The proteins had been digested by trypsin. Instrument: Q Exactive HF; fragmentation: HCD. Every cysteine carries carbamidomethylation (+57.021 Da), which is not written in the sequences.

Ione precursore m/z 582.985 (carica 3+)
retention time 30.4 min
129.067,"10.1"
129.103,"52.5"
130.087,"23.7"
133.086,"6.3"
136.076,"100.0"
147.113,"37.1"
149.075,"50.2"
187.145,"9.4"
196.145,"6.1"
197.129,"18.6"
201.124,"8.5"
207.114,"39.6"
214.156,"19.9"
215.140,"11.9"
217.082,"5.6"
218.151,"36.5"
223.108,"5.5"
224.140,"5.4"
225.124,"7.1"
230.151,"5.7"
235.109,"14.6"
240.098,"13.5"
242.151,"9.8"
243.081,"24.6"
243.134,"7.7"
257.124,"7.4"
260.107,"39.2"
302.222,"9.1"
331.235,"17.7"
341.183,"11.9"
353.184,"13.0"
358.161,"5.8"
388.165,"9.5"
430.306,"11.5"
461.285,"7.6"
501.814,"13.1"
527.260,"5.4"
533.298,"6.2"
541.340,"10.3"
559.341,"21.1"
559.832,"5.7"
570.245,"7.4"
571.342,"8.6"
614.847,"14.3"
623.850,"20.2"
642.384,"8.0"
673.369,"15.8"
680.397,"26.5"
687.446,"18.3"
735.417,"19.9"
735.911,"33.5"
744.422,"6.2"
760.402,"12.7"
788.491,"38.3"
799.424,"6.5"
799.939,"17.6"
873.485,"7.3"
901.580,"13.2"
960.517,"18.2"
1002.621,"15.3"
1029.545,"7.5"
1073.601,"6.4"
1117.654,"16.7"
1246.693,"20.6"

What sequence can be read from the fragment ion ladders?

For the precursor at m/z 582.985 in charge state 3+, the neutral mass is 1745.933 Da.

Stepping through the y ions from the C-terminus, beginning from water plus a proton (19.018):
y1 147.113: +128.095 = K
y2 218.151: +71.038 = A
y3 331.235: +113.084 = L/I
y4 430.306: +99.071 = V
y5 559.341: +129.035 = E
y6 687.446: +128.105 = K
y7 788.491: +101.045 = T
y8 901.580: +113.089 = L/I
y9 1002.621: +101.041 = T
y10 1117.654: +115.033 = D
y11 1246.693: +129.039 = E
Gap between the last y ion and the whole peptide (MH+): 500.25 = an unassigned stretch

The b ions, taken from the N-terminus, build up from a proton (1.007):
b2 260.107: +259.100 = perhaps C(+57.02) + V, or M + Q (order unknown)
b3 388.165: +128.058 = Q

Across the two ladders, b 388.165 to the complement of y 1246.693: 113.09 = L/I

Partial sequence: <gap 259.100>QLEDTLTKEVLAK. Read L as L or I.

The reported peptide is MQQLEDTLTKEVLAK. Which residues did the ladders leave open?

259.100 Da is MQ, whose residues add up to 259.099.
Its calculated mass is 1745.923 Da, and the precursor gives 1745.933.

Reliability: 99%
Peak labels: 129.10 = y1-H2O, 130.09 = y1-NH3, 147.11 = y1, 187.15 = int TL-CO, 197.13 = int TL-H2O, 201.12 = y2-NH3, 214.16 = int QL-CO, 215.14 = int TL, 217.08 = int DT, 218.15 = y2, 225.12 = int LE-H2O, 230.15 = int TK, 242.15 = int QL, 243.08 = b2-NH3, 243.13 = int LE, 257.12 = int QQ, 260.11 = b2, 331.24 = y3, 358.16 = int LED, 388.17 = b3, 430.31 = y4, 501.81 = y9++, 541.34 = y5-H2O, 559.34 = y5, 614.85 = y11-H2O++, 623.85 = y11++, 680.40 = y12++, 687.45 = y6, 735.42 = y13-H2O++, 735.91 = y13-NH3++, 744.42 = y13++, 788.49 = y7, 799.94 = y14-NH3++, 901.58 = y8, 1002.62 = y9, 1117.65 = y10, 1246.69 = y11